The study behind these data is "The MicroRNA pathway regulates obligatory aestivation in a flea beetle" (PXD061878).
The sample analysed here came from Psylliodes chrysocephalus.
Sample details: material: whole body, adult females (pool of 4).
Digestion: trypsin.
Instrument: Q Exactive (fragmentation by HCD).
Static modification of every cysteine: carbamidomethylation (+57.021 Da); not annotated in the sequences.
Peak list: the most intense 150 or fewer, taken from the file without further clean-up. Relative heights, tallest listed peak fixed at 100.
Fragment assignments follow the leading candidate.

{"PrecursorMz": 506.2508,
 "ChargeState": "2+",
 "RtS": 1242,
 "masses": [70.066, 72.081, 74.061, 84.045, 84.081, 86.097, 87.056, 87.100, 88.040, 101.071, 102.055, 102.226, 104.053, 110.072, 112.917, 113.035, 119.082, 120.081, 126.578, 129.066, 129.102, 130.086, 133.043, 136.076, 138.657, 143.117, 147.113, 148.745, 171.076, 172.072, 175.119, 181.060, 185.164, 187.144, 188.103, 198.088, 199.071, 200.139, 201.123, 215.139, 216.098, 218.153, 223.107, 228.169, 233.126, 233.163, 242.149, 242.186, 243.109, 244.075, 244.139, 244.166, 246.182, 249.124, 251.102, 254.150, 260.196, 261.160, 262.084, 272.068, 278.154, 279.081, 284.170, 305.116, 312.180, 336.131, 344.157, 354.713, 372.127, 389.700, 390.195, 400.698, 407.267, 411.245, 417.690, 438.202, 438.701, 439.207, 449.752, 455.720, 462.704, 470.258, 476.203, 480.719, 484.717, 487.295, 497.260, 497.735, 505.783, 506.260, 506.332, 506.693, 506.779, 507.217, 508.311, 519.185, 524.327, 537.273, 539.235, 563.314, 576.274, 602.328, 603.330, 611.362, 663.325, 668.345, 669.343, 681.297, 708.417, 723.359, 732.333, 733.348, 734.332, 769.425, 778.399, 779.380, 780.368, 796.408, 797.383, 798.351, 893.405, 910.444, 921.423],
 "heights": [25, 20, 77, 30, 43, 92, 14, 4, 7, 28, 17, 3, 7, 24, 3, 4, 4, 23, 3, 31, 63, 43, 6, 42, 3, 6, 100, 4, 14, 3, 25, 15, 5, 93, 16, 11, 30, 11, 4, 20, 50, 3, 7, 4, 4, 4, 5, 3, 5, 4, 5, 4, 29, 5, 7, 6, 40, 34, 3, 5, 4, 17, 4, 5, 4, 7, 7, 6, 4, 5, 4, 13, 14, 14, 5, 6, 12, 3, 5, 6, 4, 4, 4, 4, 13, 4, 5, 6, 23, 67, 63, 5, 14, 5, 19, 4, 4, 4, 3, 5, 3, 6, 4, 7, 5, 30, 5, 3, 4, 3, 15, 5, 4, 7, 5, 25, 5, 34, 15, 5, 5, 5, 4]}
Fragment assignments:
a(1) 74.061
Imm-Q-NH3 84.045
Imm-K-NH3 84.081
Imm-L/I 86.097
Imm-N 87.056
Imm-L/I iso1 87.100
Imm-Q 101.071
Imm-F 120.081
y(1)-H2O 129.102
y(1)-NH3 130.086
Imm-C(cam) 133.043
y(1) 147.113
a(2) 188.103
b(2)-H2O 198.088
b(2)-NH3 199.071
b(2) 216.098
internal FL-CO 233.163
y(2)-H2O 242.186
internal NQ 243.109
internal CT-H2O 244.075
internal TF 249.124
y(2) 260.196
internal FL 261.160
internal CT 262.084
b(3) 344.157
y(6)-H2O++ 389.700
y(6)-NH3++ 390.195
y(3) 407.267
y(7)++ 455.720
precursor-NH3++ 497.735
y(4) 508.311
y(5) 668.345
y(5) iso1 669.343
y(6)-H2O 778.399
y(6)-NH3 779.380
y(6) 796.408
y(7)-NH3 893.405
y(7) 910.444
Leading candidate: TNQCTFLK - 50%; else TNQCTFIK - 50%
Observed mass: 1010.487 Da